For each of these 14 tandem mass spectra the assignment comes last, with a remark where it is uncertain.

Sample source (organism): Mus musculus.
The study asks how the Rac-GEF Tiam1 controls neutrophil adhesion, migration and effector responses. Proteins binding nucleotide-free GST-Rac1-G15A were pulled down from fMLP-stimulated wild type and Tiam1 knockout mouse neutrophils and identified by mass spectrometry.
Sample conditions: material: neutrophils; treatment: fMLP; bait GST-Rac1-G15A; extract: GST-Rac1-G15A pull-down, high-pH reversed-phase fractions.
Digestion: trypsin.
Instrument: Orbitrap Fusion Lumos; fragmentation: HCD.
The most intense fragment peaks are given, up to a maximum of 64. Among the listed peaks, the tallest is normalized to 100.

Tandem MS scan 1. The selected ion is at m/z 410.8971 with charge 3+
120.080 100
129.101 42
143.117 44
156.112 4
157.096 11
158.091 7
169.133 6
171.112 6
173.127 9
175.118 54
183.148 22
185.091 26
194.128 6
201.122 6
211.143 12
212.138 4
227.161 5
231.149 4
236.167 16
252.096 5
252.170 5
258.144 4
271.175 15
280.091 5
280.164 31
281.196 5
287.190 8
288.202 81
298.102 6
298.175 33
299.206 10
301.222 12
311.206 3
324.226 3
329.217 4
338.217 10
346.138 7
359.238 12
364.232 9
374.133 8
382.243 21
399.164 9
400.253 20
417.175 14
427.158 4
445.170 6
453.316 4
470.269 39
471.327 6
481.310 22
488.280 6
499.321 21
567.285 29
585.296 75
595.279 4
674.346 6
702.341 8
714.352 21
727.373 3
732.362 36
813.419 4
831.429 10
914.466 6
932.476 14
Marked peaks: 120.080 -> Imm-F, 143.117 -> a2, 158.091 -> y1-NH3, 171.112 -> b2, 173.127 -> int TV-CO, 175.118 -> y1, 201.122 -> int TV, 271.175 -> y2-NH3, 280.091 -> int D(-h2o)EA-H2O, 281.196 -> b3-H2O, 288.202 -> y2, 298.102 -> int D(-h2o)EA, 299.206 -> b3, 311.206 -> int KTV-H2O, 329.217 -> int KTV, 359.238 -> y3, 374.133 -> int FD(-h2o)E, 382.243 -> b4-H2O, 400.253 -> b4, 445.170 -> int FD(-h2o)EA, 470.269 -> y4-H2O, 471.327 -> a5, 481.310 -> b5-H2O, 488.280 -> y4, 499.321 -> b5, 567.285 -> y5-H2O, 585.296 -> y5, 714.352 -> y6-H2O, 732.362 -> y6, 813.419 -> y7-H2O, 831.429 -> y7, 914.466 -> y8-H2O, 932.476 -> y8
Putative peptide: GLKTVFD(-h2o)EAIR (confidence 65%); else GLKTVFDE(-h2o)AIR (confidence 25%)
Too few site-determining ions to place the modification firmly.
Measured neutral mass: 1229.669 Da

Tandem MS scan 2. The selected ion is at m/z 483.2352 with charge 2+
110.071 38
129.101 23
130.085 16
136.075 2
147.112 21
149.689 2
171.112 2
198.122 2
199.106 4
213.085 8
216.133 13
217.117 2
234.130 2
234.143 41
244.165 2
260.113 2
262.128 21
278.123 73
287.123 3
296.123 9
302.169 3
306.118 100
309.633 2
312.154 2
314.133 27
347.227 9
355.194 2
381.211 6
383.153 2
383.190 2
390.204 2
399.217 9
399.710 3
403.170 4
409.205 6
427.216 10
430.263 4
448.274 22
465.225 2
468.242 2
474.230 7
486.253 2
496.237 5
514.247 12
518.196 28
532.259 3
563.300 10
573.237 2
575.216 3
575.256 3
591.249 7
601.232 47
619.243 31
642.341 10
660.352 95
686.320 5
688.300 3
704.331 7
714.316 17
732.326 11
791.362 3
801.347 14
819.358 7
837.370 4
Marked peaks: 110.071 -> Imm-H, 129.101 -> y1-H2O, 130.085 -> y1-NH3, 147.112 -> y1, 213.085 -> int PD, 216.133 -> y2-H2O, 217.117 -> y2-NH3, 234.143 -> y2, 278.123 -> a3, 296.123 -> int PDT-H2O, 302.169 -> int TLS, 306.118 -> b3, 314.133 -> int PDT, 347.227 -> y3, 390.204 -> y7-H2O^2+, 403.170 -> b4, 427.216 -> int PDTL, 430.263 -> y4-H2O, 448.274 -> y4, 474.230 -> precursor-H2O^2+, 514.247 -> int PDTLS, 518.196 -> b5, 563.300 -> y5, 591.249 -> a6, 601.232 -> b6-H2O, 619.243 -> b6, 642.341 -> y6-H2O, 660.352 -> y6, 704.331 -> a7, 714.316 -> b7-H2O, 732.326 -> b7, 791.362 -> a8, 801.347 -> b8-H2O, 819.358 -> b8
Putative peptide: (pyro)-EGHPDTLSK (confidence 75%)
Measured neutral mass: 964.456 Da

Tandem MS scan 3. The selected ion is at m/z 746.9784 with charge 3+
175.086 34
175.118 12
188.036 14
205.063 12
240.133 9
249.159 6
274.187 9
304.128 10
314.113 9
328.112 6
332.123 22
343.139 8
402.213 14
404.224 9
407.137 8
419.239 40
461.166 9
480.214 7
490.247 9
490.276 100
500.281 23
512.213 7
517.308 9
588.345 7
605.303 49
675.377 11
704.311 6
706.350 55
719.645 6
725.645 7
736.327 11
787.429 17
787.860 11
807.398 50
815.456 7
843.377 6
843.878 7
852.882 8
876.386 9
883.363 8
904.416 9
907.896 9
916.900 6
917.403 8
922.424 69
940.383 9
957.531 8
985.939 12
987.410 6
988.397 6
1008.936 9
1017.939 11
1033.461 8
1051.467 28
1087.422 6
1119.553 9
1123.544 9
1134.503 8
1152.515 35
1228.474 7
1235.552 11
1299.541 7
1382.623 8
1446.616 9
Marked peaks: 175.118 -> y1, 402.213 -> y3-NH3, 407.137 -> b3, 419.239 -> y3, 490.276 -> y4, 605.303 -> y5, 706.350 -> y6, 725.645 -> precursor-CH4SO^3+, 787.860 -> y13^2+, 807.398 -> y7, 843.377 -> y14-H2O^2+, 843.878 -> y14-H2O^2+ iso1, 904.416 -> y8-H2O, 907.896 -> y15-H2O^2+, 916.900 -> y15^2+, 917.403 -> y15^2+ iso1, 922.424 -> y8, 940.383 -> b7, 1033.461 -> y9-H2O, 1051.467 -> y9, 1087.422 -> b8, 1134.503 -> y10-H2O, 1152.515 -> y10, 1235.552 -> y11-CH4SO, 1299.541 -> y11, 1382.623 -> y12-CH4SO, 1446.616 -> y12
Putative peptide: GMW(diox)EEKFM(ox)TEDTTDAPFR (confidence 60%); else GM(diox)WEEKFM(ox)TEDTTDAPFR (confidence 25%)
Too few site-determining ions to place the modification firmly.
Measured neutral mass: 2237.913 Da

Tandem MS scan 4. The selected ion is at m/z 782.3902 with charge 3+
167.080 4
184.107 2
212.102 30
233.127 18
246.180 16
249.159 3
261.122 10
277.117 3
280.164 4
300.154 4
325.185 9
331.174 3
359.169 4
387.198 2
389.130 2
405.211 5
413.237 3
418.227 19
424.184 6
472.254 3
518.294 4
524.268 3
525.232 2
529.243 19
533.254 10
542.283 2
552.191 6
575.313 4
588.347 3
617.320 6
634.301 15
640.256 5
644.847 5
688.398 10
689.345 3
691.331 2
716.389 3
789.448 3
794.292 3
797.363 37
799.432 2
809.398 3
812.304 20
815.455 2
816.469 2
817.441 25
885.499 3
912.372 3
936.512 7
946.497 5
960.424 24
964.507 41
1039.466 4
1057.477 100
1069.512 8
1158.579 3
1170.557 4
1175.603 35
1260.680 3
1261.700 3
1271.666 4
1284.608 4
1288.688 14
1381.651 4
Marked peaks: 184.107 -> int PN-CO, 212.102 -> int PN, 233.127 -> int PY-CO, 246.180 -> y2, 261.122 -> int PY, 277.117 -> int FE, 300.154 -> int ELG, 325.185 -> int PNL, 359.169 -> int FPN, 387.198 -> b3-H2O, 389.130 -> int TDGD, 405.211 -> b3, 413.237 -> int ELGL, 418.227 -> y4, 424.184 -> int PYY, 472.254 -> int FPNL, 518.294 -> b4, 525.232 -> int PYYT, 529.243 -> y9^2+, 533.254 -> y5, 575.313 -> b5, 634.301 -> y6, 640.256 -> int PYYTD, 644.847 -> b11^2+, 688.398 -> b6, 691.331 -> y12^2+, 789.448 -> a7, 797.363 -> y7, 799.432 -> b7-H2O, 817.441 -> b7, 936.512 -> a8, 946.497 -> b8-H2O, 960.424 -> y8, 964.507 -> b8, 1039.466 -> y9-H2O, 1057.477 -> y9, 1158.579 -> b10-NH3, 1170.557 -> y10, 1175.603 -> b10, 1271.666 -> b11-NH3, 1284.608 -> y11, 1288.688 -> b11, 1381.651 -> y12
Putative peptide: KFELGLEFPNLPYYTDGDVK (confidence 75%)
Measured neutral mass: 2344.149 Da

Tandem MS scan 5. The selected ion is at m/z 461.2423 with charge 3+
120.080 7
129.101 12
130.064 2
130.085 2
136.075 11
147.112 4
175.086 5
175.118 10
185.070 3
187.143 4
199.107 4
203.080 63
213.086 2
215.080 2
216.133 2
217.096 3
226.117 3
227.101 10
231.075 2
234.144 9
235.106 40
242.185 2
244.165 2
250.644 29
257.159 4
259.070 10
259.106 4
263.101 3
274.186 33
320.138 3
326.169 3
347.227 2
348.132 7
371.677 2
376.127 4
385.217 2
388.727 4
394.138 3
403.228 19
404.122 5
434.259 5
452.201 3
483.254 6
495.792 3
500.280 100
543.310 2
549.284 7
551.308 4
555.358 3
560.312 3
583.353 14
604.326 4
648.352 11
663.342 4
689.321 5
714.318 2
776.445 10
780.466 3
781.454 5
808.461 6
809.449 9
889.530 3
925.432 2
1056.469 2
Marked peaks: 120.080 -> Imm-F, 129.101 -> y1-H2O, 130.085 -> y1-NH3, 147.112 -> y1, 216.133 -> y2-H2O, 234.144 -> y2, 235.106 -> a2, 263.101 -> b2, 347.227 -> y3, 388.727 -> y7^2+, 434.259 -> y4, 495.792 -> y9^2+, 549.284 -> y5, 551.308 -> y10-H2O^2+, 560.312 -> y10^2+, 648.352 -> y6, 776.445 -> y7, 889.530 -> y8
Putative peptide: DFETLKVDSLSK (confidence 75%)
Measured neutral mass: 1380.705 Da

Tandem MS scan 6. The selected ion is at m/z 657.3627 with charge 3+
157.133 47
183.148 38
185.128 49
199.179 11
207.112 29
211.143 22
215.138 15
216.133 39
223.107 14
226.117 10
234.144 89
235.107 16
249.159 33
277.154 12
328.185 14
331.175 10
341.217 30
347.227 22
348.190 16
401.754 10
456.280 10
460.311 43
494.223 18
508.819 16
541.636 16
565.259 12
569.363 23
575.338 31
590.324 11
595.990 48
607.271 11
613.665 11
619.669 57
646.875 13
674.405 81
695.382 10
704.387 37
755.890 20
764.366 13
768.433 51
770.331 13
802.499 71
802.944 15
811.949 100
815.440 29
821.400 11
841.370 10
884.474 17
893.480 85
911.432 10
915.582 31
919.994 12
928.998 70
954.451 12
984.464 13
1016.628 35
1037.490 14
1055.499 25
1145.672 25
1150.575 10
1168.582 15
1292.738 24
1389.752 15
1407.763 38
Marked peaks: 157.133 -> a2, 185.128 -> b2, 207.112 -> int AY-CO, 215.138 -> int TL, 216.133 -> y2-H2O, 234.144 -> y2, 235.107 -> int AY, 328.185 -> int VDL, 347.227 -> y3, 348.190 -> b3, 401.754 -> y7^2+, 456.280 -> int LKVD, 460.311 -> y4, 494.223 -> int YSKD, 508.819 -> y9^2+, 541.636 -> y14^3+, 575.338 -> y5, 595.990 -> y15^3+, 619.669 -> y16^3+, 646.875 -> y11^2+, 674.405 -> y6, 695.382 -> y12-H2O^2+, 704.387 -> y12^2+, 755.890 -> b13^2+, 768.433 -> y13^2+, 802.499 -> y7, 802.944 -> y14-H2O^2+, 811.949 -> y14^2+, 884.474 -> y15-H2O^2+, 893.480 -> y15^2+, 915.582 -> y8, 919.994 -> y16-H2O^2+, 928.998 -> y16^2+, 954.451 -> b8, 1016.628 -> y9, 1037.490 -> b9-H2O, 1055.499 -> b9, 1145.672 -> y10, 1150.575 -> b10-H2O, 1168.582 -> b10, 1292.738 -> y11, 1389.752 -> y12-H2O, 1407.763 -> y12
Putative peptide: IAYSKDFETLKVDLLSK (confidence 75%)
Measured neutral mass: 1969.066 Da

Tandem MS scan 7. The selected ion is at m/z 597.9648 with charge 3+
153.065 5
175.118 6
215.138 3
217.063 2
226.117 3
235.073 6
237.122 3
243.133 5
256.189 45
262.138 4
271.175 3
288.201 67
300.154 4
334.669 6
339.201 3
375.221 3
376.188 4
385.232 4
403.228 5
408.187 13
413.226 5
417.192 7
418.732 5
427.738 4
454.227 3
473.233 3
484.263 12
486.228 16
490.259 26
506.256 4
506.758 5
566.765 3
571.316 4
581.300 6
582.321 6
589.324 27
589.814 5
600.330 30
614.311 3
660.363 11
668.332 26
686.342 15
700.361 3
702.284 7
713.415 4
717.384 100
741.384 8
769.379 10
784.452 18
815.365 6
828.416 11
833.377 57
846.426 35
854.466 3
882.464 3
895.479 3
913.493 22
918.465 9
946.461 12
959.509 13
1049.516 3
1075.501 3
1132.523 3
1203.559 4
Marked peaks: 175.118 -> y1, 215.138 -> int EI-CO, 217.063 -> int SM(ox)-H2O, 235.073 -> int SM(ox), 237.122 -> y4-NH3^2+, 243.133 -> int EI, 271.175 -> y2-NH3, 288.201 -> y2, 300.154 -> int LEG, 334.669 -> b6-H2O^2+, 403.228 -> y3, 408.187 -> b7-H2O^2+, 417.192 -> b7^2+, 473.233 -> y4-NH3, 486.228 -> b4, 490.259 -> y4, 566.765 -> b10^2+, 571.316 -> y5-H2O, 581.300 -> b5-H2O, 589.324 -> y5, 660.363 -> y6, 668.332 -> b6-H2O, 686.342 -> b6, 700.361 -> y7-NH3, 717.384 -> y7, 769.379 -> b7-CH4SO, 815.365 -> b7-H2O, 828.416 -> y8-H2O, 833.377 -> b7, 846.426 -> y8, 882.464 -> b8-CH4SO, 918.465 -> a8, 946.461 -> b8, 959.509 -> y9, 1075.501 -> b9, 1132.523 -> b10, 1203.559 -> b11
Putative peptide: ERAEISM(ox)LEGAVSDIR (confidence 75%)
Measured neutral mass: 1790.873 Da

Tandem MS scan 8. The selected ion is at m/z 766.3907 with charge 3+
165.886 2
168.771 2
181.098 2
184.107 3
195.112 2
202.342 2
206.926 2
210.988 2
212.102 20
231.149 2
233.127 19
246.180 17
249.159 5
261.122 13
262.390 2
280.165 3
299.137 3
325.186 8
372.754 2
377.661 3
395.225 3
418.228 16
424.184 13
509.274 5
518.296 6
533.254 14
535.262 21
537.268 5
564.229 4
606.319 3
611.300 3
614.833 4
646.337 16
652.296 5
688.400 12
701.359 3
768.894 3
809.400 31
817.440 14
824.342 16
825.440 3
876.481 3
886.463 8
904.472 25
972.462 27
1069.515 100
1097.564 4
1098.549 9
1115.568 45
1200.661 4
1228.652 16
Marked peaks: 184.107 -> int PN-CO, 212.102 -> int PN, 233.127 -> int PY-CO, 246.180 -> y2, 261.122 -> int PY, 325.186 -> int PNL, 418.228 -> y4, 424.184 -> int PYY, 518.296 -> b4, 533.254 -> y5, 535.262 -> y9^2+, 537.268 -> int LPYY, 606.319 -> b11-NH3^2+, 614.833 -> b11^2+, 646.337 -> y6, 652.296 -> int PYYID, 688.400 -> b6, 809.400 -> y7, 817.440 -> b7, 876.481 -> a8, 886.463 -> b8-H2O, 904.472 -> b8, 972.462 -> y8, 1069.515 -> y9, 1097.564 -> b10-H2O, 1098.549 -> b10-NH3, 1115.568 -> b10, 1200.661 -> a11, 1228.652 -> b11
Putative peptide: KFELGLESPNLPYYIDGDVK (confidence 75%)
Measured neutral mass: 2296.150 Da

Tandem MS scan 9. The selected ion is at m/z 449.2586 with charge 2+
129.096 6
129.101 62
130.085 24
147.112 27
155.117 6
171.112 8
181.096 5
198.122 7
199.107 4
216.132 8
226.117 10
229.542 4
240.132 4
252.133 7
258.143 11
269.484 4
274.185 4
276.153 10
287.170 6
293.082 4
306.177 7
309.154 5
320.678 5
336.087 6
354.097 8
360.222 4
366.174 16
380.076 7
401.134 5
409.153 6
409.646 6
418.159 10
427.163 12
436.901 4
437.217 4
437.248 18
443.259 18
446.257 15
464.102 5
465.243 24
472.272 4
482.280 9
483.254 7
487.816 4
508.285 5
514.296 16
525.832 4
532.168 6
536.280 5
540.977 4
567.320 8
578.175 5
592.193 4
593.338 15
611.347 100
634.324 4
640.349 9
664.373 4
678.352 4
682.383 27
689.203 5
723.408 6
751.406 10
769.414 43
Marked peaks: 129.101 -> y1-H2O, 130.085 -> y1-NH3, 147.112 -> y1, 198.122 -> b2-H2O, 199.107 -> b2-NH3, 216.132 -> b2, 240.132 -> int APA, 252.133 -> int PAT(-h2o), 287.170 -> b3, 306.177 -> y7^2+, 309.154 -> int PAT(-h2o)G, 360.222 -> y4, 366.174 -> int PAT(-h2o)GG, 437.248 -> b5-H2O, 443.259 -> y5, 465.243 -> int PAT(-h2o)GGV, 514.296 -> y6, 593.338 -> y7-H2O, 611.347 -> y7, 634.324 -> b8-H2O, 664.373 -> y8-H2O, 682.383 -> y8, 723.408 -> a9, 751.406 -> b9, 769.414 -> y9
Putative peptide: KSAPAT(-h2o)GGVK (confidence 90%)
Intensity explained: 65%
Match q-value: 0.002
Measured neutral mass: 896.503 Da

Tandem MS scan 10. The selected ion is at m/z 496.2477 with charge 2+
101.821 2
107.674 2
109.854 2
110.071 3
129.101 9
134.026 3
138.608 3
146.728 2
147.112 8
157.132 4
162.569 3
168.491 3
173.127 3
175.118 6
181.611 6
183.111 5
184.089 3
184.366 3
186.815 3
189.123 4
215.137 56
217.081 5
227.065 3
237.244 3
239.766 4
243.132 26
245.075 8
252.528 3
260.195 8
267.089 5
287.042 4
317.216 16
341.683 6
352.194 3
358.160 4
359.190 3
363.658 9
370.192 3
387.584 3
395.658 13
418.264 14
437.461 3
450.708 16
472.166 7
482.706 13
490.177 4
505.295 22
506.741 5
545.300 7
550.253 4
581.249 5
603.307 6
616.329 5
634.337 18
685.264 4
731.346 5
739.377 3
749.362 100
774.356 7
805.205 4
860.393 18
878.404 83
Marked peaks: 129.101 -> y1-H2O, 147.112 -> y1, 215.137 -> a2, 217.081 -> int ES, 227.065 -> int ED-H2O, 243.132 -> b2, 245.075 -> int ED, 260.195 -> y2, 317.216 -> y3, 358.160 -> b3, 359.190 -> int STGL, 418.264 -> y4, 505.295 -> y5, 616.329 -> y6-H2O, 634.337 -> y6, 731.346 -> y7-H2O, 749.362 -> y7, 860.393 -> y8-H2O, 878.404 -> y8
Putative peptide: IEDESTGLK (confidence 99%)
Intensity explained: 67%
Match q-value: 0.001
Measured neutral mass: 990.481 Da
Specificity: one end was not made by the enzyme

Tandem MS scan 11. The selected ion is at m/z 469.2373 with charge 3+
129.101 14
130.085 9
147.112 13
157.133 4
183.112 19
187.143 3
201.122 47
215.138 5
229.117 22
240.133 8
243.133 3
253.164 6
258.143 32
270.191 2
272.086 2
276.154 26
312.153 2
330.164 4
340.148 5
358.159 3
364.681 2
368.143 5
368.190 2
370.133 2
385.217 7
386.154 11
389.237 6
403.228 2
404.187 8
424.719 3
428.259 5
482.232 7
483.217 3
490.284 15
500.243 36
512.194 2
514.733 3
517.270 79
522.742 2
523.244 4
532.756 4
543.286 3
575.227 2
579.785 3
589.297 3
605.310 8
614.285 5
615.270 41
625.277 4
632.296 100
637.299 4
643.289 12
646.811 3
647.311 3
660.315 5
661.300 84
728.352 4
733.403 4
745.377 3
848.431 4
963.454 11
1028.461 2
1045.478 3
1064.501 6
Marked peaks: 129.101 -> y1-H2O, 130.085 -> y1-NH3, 147.112 -> y1, 201.122 -> a2, 229.117 -> b2, 258.143 -> y2-H2O, 276.154 -> y2, 312.153 -> int DLT-H2O, 330.164 -> int DLT, 389.237 -> y3, 424.719 -> y7^2+, 482.232 -> y8^2+, 490.284 -> y4, 532.756 -> y9^2+, 589.297 -> y10^2+, 605.310 -> y5, 646.811 -> y11^2+, 647.311 -> y11^2+ iso1, 733.403 -> y6, 848.431 -> y7, 963.454 -> y8, 1064.501 -> y9
Putative peptide: LDLTDDKDTIEK (confidence 75%)
Measured neutral mass: 1404.690 Da

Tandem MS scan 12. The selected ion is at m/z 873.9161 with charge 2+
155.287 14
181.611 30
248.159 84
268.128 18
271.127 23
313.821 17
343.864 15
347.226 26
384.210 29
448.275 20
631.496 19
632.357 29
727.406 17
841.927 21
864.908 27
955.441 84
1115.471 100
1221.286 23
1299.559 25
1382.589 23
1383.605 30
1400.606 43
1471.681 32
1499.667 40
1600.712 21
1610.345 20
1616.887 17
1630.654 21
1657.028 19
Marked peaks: 248.159 -> y2, 271.127 -> b2, 347.226 -> y3, 384.210 -> b3, 448.275 -> y4, 632.357 -> y6, 864.908 -> precursor-H2O^2+, 955.441 -> b8, 1115.471 -> b9, 1299.559 -> b11, 1382.589 -> b12-H2O, 1400.606 -> b12, 1471.681 -> a13, 1499.667 -> b13, 1600.712 -> b14
Putative peptide: (fo)-ELLANRDDC(cam)PSTVTK (confidence 85%)
Intensity explained: 68%
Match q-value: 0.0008
Measured neutral mass: 1745.818 Da

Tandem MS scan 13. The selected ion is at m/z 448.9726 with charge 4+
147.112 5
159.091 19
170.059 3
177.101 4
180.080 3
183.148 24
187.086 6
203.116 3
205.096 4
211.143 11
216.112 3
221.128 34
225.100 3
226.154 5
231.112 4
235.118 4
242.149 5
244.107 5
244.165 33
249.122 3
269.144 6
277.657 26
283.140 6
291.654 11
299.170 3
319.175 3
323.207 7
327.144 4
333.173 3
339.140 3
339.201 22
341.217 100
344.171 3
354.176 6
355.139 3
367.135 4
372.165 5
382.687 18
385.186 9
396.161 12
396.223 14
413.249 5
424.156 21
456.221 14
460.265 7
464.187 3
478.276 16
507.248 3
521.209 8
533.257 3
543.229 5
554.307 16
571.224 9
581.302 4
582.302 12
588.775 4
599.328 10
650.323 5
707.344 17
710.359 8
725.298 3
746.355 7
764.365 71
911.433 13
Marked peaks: 147.112 -> y1, 159.091 -> Imm-W, 177.101 -> int FG-CO, 183.148 -> a2, 205.096 -> int FG, 211.143 -> b2, 216.112 -> int GW-CO, 221.128 -> int TF-CO, 226.154 -> y2-H2O, 231.112 -> int TF-H2O, 235.118 -> int HP, 242.149 -> int LQ, 244.107 -> int GW, 244.165 -> y2, 249.122 -> int TF, 299.170 -> int LQG, 323.207 -> y3-H2O, 339.201 -> b3, 341.217 -> y3, 354.176 -> y7^2+, 367.135 -> int GGDH, 372.165 -> int QGW, 382.687 -> y8^2+, 396.223 -> b4, 456.221 -> y9^2+, 460.265 -> y4-H2O, 478.276 -> y4, 533.257 -> y11-H2O^2+, 554.307 -> a5, 582.302 -> b5, 650.323 -> y6, 707.344 -> y7, 710.359 -> b6, 746.355 -> y8-H2O, 764.365 -> y8, 911.433 -> y9
Putative peptide: PLQGWQATFGGGDHPPK (confidence 99%)
Intensity explained: 75%
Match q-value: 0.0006
Measured neutral mass: 1791.861 Da
Specificity: one end was not made by the enzyme

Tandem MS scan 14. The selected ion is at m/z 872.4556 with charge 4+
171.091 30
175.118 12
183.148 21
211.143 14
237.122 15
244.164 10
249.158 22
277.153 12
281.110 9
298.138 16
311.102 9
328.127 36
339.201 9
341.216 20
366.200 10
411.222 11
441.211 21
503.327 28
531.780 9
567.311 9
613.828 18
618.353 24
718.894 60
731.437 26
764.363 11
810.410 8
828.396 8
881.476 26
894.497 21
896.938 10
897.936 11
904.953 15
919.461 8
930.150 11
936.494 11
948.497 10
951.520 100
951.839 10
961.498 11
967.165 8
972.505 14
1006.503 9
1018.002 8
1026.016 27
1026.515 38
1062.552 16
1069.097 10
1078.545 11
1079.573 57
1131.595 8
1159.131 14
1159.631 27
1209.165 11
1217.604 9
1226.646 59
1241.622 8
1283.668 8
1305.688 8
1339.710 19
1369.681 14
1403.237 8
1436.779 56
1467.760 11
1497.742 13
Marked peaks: 175.118 -> y1, 183.148 -> int PI-CO, 211.143 -> int PI, 249.158 -> int YI-CO, 277.153 -> int YI, 341.216 -> int INL, 503.327 -> y4, 531.780 -> y9-NH3^2+, 567.311 -> int PINLE, 613.828 -> y10^2+, 618.353 -> y5, 718.894 -> y12^2+, 731.437 -> y6, 894.497 -> y7, 904.953 -> b15^2+, 951.520 -> y8, 961.498 -> b16^2+, 1026.016 -> b17^2+, 1026.515 -> b17^2+ iso1, 1062.552 -> y9-NH3, 1079.573 -> y9, 1159.131 -> y20^2+, 1159.631 -> y20^2+ iso1, 1226.646 -> y10, 1369.681 -> b23-H2O^2+, 1436.779 -> y12
Putative peptide: (fo)-WELLQQMNVGTRPINLEPIFQGYIDSLKR (confidence 25%)
Measured neutral mass: 3485.793 Da